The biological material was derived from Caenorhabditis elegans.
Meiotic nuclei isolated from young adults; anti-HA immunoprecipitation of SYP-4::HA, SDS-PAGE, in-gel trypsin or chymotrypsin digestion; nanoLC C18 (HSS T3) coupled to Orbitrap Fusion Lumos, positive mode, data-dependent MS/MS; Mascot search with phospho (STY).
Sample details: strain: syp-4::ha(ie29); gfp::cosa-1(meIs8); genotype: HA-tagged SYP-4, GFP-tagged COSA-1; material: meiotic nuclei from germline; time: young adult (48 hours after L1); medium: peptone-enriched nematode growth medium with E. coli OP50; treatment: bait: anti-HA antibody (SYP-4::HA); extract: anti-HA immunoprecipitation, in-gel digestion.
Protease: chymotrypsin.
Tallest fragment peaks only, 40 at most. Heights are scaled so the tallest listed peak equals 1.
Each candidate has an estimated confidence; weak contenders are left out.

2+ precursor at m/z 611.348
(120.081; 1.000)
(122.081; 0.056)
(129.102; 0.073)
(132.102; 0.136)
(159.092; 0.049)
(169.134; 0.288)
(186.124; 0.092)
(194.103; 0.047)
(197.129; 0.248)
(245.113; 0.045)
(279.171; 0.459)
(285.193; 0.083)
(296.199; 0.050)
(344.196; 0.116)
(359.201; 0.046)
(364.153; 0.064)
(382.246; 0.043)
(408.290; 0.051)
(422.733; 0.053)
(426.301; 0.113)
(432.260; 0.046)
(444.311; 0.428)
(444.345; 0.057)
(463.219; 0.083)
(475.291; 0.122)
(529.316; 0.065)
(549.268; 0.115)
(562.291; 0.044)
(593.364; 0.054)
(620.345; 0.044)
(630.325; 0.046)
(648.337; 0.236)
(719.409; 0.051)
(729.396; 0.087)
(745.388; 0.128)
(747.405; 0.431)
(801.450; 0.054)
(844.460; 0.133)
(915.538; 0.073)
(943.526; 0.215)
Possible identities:
1) GKFTDVVPVFL, 99%
Modifications: none
Calculated mass: 1220.6805 Da
Matched intensity: 74%
Bond coverage: 7 of 10
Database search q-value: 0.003
Taxon: Caenorhabditis elegans
Precursor neutral mass: 1220.681 Da
Peptide ends: one end was not made by the enzyme
Residues whose order the peaks leave open: G1-K2, F3-D5
Labelled peaks:
  120.081 Imm-F
  132.102 y1
  169.134 internal-VP-CO
  186.124 b2
  197.129 internal-VP
  279.171 y2
  296.199 internal-VVP
  344.196 internal-PVF
  364.153 internal-FTD
  422.733 b8++
  463.219 internal-FTDV
  475.291 y4
  549.268 b5
  620.345 a6
  630.325 b6-H2O
  648.337 b6
  719.409 a7
  729.396 b7-H2O
  747.405 b7
  844.460 b8
  915.538 a9
  943.526 b9